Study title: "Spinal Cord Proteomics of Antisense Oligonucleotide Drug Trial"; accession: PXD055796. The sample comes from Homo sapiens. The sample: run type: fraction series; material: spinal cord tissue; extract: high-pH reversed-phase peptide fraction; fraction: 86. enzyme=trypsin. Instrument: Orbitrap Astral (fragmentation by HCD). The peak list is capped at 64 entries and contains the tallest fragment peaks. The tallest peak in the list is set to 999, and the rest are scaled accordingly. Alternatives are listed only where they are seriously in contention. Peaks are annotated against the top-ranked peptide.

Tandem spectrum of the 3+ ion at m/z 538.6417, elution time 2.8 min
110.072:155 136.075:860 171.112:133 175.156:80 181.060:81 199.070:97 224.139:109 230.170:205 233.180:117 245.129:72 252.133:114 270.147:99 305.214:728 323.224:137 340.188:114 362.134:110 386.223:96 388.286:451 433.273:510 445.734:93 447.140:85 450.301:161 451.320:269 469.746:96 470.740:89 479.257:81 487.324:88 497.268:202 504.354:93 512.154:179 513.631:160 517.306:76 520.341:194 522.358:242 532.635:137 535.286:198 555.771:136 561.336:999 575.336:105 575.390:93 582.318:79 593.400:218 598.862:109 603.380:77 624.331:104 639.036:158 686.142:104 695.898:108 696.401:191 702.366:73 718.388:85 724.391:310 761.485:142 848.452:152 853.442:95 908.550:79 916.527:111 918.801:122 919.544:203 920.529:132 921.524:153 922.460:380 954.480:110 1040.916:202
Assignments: 451.320 = y1 | 522.358 = y2 | 593.400 = y3 | 761.485 = y5 | 433.273 = b1 | 561.336 = b2 | 724.391 = b3 | 853.442 = b4 | 922.460 = b5 | 582.318 = y8-H2O++ | 696.401 = a3 | 532.635 = precursor-H2O+++ | 362.134 = int(YES[Dehydrated]) | 136.075 = immonium Y | 305.214 = tag ion
Candidates:
1. [TMTpro]-QQYES[Dehydrated]VAAK[TMTpro] (85%)
Theoretical neutral mass: 1612.9070 Da
Bond coverage: 8 of 8
Protein match: Vimentin (VIM, P08670)
Protein positions: 274-282
Species: Homo sapiens
Precursor neutral mass: 1612.903 Da
Residues whose order the peaks leave open: none